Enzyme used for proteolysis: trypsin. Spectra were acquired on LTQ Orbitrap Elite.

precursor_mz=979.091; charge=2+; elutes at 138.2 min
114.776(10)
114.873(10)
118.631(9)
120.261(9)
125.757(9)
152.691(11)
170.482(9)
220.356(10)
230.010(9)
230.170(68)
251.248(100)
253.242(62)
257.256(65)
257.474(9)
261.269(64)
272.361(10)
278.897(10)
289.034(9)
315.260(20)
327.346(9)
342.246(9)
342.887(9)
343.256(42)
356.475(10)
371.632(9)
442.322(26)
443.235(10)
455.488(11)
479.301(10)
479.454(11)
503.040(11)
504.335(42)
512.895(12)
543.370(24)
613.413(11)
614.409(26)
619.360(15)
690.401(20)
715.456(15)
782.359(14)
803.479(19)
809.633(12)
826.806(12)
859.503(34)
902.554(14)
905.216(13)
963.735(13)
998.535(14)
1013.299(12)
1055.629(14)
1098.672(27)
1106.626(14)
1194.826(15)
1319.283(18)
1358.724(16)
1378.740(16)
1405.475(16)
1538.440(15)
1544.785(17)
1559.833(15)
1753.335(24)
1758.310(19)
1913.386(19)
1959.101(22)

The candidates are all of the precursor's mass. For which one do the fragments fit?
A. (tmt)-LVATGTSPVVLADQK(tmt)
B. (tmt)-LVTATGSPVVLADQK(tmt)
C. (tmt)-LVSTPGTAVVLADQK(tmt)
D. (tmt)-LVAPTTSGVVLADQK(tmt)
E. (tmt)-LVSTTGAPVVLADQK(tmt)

Answer: B, (tmt)-LVTATGSPVVLADQK(tmt).

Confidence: very strong
Assigned peaks:
504.335  y2
619.360  y3
690.401  y4
803.479  y5
902.554  y6
1098.672  y8
343.256  b1
442.322  b2
543.370  b3
614.409  b4
715.456  b5
859.503  b7
1055.629  b9
315.260  a1
230.170  tag ion